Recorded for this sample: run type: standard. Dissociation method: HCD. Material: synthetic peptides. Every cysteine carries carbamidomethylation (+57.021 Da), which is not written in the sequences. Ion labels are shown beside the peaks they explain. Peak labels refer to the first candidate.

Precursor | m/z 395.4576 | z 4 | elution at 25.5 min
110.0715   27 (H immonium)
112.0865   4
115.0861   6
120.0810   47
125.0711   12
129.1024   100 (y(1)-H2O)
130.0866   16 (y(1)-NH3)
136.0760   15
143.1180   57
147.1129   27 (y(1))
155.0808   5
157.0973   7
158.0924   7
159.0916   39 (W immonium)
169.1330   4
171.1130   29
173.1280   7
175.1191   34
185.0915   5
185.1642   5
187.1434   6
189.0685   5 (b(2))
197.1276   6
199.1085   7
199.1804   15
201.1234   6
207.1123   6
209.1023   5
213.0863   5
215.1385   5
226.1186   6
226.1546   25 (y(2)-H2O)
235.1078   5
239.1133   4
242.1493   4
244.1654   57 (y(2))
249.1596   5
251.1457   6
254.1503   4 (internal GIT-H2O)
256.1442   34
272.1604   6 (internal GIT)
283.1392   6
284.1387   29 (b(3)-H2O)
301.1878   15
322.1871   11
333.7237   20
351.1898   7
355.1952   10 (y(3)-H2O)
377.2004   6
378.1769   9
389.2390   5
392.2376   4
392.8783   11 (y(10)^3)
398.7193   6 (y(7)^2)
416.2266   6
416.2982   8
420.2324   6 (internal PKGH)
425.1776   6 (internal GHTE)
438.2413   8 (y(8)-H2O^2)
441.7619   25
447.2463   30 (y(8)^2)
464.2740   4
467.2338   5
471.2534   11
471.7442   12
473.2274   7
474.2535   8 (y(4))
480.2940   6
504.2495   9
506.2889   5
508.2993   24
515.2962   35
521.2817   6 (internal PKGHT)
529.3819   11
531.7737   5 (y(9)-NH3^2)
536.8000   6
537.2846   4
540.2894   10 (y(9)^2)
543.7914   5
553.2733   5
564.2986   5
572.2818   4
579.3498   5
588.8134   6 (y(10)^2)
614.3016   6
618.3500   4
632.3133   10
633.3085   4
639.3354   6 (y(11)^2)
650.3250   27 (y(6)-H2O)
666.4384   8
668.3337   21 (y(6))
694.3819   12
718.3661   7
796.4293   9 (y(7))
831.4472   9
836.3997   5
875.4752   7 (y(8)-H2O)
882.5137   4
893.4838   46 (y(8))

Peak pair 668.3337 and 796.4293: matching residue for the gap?
A gap of 128.0956 fits lysine (K), residue mass 128.0950.

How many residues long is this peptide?
14 residues in total.

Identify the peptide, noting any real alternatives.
{"MGITPWPKGHTEPK": "99%"}